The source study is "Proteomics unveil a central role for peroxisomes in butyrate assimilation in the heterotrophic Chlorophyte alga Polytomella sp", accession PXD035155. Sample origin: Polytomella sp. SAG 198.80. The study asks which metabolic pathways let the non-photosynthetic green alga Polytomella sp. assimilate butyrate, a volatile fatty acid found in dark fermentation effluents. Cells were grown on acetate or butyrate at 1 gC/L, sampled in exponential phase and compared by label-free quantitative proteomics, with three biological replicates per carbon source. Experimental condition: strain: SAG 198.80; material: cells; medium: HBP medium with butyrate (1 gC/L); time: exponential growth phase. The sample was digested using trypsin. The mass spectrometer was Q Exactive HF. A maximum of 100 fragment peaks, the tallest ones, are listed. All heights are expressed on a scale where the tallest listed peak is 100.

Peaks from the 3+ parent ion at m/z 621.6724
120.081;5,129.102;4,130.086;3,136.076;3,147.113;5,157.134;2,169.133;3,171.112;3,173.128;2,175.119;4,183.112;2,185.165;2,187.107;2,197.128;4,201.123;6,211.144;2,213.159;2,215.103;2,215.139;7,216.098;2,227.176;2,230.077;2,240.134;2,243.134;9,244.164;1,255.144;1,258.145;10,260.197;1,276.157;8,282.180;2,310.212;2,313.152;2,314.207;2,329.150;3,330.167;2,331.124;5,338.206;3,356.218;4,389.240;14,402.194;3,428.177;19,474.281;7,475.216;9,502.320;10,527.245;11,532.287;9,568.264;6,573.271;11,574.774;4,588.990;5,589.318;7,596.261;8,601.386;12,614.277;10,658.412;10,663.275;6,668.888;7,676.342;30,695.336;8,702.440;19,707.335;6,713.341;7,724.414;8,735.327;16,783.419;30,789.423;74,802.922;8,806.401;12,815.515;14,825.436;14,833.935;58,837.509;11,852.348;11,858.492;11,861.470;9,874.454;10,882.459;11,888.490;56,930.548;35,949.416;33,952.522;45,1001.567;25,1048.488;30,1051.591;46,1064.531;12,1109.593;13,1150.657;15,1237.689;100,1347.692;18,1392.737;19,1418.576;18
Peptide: VPTNDVSVVDLTVLLEK, carrying a sodium ion in place of a proton (+21.982 Da) at an undetermined site, probability 0.90
Fragment matches: 147.113 (y1) | 276.157 (y2) | 389.240 (y3) | 502.320 (y4) | 601.386 (y5) | 702.440 (y6) | 815.515 (y7) | 952.522 (y8) | 1051.591 (y9) | 1150.657 (y10) | 1237.689 (y11) | 668.888 (y12^2+) | 783.419 (y14^2+) | 833.935 (y15^2+) | 882.459 (y16^2+) | 197.128 (b2) | 527.245 (b5) | 713.341 (b7) | 1048.488 (b10) | 129.102 (y1-18) | 130.086 (y1-17) | 258.145 (y2-18) | 825.436 (y15-17^2+) | 695.336 (b7-18) | 169.133 (a2) | 173.128 (TV-28 internal) | 183.112 (TV-18 internal) | 185.165 (VL-28 internal) | 187.107 (VS internal) | 201.123 (TV internal) | 213.159 (VL internal) | 215.103 (DV internal) | 215.139 (LT internal) | 216.098 (TN internal) | 227.176 (LL internal) | 230.077 (ND internal) | 243.134 (LE internal) | 314.207 (LTV internal) | 331.124 (TND internal) | 338.206 (LLE-18 internal) | 356.218 (LLE internal) | 428.177 (PTND internal) | 614.277 (PTNDVS internal)